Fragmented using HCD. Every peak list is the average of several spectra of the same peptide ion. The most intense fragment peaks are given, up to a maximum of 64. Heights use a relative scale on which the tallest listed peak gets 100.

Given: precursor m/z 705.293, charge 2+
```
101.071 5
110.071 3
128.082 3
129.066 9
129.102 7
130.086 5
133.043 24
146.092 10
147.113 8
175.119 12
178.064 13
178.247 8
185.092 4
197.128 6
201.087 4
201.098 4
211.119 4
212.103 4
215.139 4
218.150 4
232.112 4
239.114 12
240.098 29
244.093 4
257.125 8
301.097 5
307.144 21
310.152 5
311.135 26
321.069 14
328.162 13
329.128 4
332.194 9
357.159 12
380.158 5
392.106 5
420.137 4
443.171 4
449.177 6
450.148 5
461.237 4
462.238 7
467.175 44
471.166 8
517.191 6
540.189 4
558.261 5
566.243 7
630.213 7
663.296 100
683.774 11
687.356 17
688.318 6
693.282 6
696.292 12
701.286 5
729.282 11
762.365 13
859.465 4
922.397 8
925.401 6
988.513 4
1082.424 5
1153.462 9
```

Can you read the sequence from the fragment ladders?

For precursor m/z 705.293 and charge 2+: neutral mass 1408.571 Da.

y ladder from the C-terminus, baseline water + proton = 19.018:
y1 147.113: +128.095 = K
y 307.144: +160.031 = a mass that would fit C + G
y 467.175: +160.031 = a mass that would fit C + G
y 566.243: +99.068 = V
y 663.296: +97.053 = P
y 762.365: +99.069 = V
y 922.397: +160.032 = a mass that would fit C + G
y 1082.424: +160.027 = a mass that would fit C + G
y 1153.462: +71.038 = A
From the last y ion to the whole peptide (MH+): 256.12 = tentatively Q + Q

We read the b series from the N-terminus, starting from a proton (1.007):
b2 257.125: +256.118 = tentatively Q + Q
b3 328.162: +71.037 = A

Result: <256.118>A<160.027><160.032>VPV<160.031><160.031>K, incomplete where a mass is shown.

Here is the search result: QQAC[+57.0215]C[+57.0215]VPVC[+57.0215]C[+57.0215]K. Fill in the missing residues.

QQ weighs 256.117, for the gap of 256.118.
C[+57.0215] weighs 160.031, for the gap of 160.027.
C[+57.0215] weighs 160.031, for the gap of 160.032.
C[+57.0215] weighs 160.031, for the gap of 160.031.
C[+57.0215] weighs 160.031, for the gap of 160.031.
The peptide's calculated mass is 1408.572 Da.

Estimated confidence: 0.99
Fragment assignments: y1 +K = 147.113, y2 +C[+57.0215] = 307.144, y3 +C[+57.0215] = 467.175, y4 +V = 566.243, y5 +P = 663.296, y6 +V = 762.365, y7 +C[+57.0215] = 922.397, y8 +C[+57.0215] = 1082.424, y9 +A = 1153.462, b2 +QQ = 257.125, b3 +A = 328.162, y1-H2O = 129.102, y1-NH3 = 130.086, y3-NH3 = 450.148, b2-H2O = 239.114, b2-NH3 = 240.098, b3-H2O = 310.152, b3-NH3 = 311.135, b4-NH3 = 471.166, b5-H2O = 630.213, b6-H2O = 729.282, b8-H2O = 925.401, a1 = 101.071, p-H2O++ = 696.292, internal-VP = 197.128, internal-C[+57.0215]C[+57.0215] = 321.069, internal-C[+57.0215]VP = 357.159, internal-AC[+57.0215]C[+57.0215] = 392.106, internal-C[+57.0215]C[+57.0215]V = 420.137, internal-C[+57.0215]C[+57.0215]VP = 517.191, imm(C(cam)) = 133.043